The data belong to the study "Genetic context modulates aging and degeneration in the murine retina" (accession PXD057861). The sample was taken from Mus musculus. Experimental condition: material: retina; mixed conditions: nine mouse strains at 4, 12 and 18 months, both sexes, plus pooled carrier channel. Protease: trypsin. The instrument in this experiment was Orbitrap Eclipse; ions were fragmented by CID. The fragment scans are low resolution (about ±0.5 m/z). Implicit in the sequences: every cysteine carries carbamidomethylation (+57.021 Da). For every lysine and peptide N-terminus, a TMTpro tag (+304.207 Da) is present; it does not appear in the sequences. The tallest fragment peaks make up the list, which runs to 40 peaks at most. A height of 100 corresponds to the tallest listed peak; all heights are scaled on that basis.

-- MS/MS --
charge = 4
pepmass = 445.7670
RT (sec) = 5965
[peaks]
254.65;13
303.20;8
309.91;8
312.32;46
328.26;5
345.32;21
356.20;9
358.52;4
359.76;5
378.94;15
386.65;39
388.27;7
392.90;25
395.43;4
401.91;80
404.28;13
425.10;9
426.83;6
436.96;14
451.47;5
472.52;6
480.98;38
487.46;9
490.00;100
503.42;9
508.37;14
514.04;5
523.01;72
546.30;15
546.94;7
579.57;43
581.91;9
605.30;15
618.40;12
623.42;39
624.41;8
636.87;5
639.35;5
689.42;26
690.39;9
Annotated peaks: 254.65: y2^2, 309.91: b3^2, 312.32: y3^2, 401.91: b5^2, 404.28: b1, 451.47: y1, 487.46: b7^2, 490.00: y7^2, 503.42: b2, 508.37: y2, 523.01: b8^2, 546.30: y8^2, 579.57: b9^2, 581.91: y9^2, 618.40: b3, 623.42: y3, 624.41: y3 13C, 636.87: b10^2, 639.35: y10^2, 689.42: b4, 690.39: b4 13C
Rank 1: VVDALGNAIDGK, 0.99
Mods: only the fixed ones
Bonds covered: 10 of 11
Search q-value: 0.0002
Taxon: Mus musculus
Order not fixed by the main ion series: G6-N7